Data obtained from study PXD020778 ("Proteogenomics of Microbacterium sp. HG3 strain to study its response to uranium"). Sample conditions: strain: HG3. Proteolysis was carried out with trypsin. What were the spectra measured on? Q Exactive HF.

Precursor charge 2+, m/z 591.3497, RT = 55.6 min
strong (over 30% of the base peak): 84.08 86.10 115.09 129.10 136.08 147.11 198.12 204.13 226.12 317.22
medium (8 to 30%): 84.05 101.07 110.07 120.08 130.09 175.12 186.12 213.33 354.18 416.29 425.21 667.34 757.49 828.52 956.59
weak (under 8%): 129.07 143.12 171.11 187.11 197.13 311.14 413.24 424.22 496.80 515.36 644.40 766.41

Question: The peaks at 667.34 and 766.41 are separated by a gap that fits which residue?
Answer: The spacing of 99.07 matches valine (V), whose residue mass is 99.07.

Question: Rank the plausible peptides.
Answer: PQQALEVVLGK (prob. 99%)

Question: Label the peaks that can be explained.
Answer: E-H2O immonium = 84.05 | K-NH3 immonium = 84.08 | L/I immonium = 86.10 | Q immonium = 101.07 | y1-H2O = 129.10 | y1-NH3 = 130.09 | int(LG-CO) = 143.12 | y1 = 147.11 | int(LG) = 171.11 | y2-H2O = 186.12 | y2-NH3 = 187.11 | a2 = 198.12 | y2 = 204.13 | b2 = 226.12 | y3 = 317.22 | b3 = 354.18 | int(ALEV) = 413.24 | y4 = 416.29 | b4 = 425.21 | y5 = 515.36 | y6 = 644.40 | b6 = 667.34 | y7 = 757.49 | b7 = 766.41 | y8 = 828.52 | y9 = 956.59

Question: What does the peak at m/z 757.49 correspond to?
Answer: The peak at m/z 757.49 belongs to y7, i.e. the last 7 residues (LEVVLGK), charge 1+.

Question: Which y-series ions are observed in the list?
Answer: y1, y2, y3, y4, y5, y6, y7, y8 and y9.

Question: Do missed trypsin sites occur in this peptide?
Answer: None.

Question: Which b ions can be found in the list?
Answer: b2, b3, b4, b6 and b7.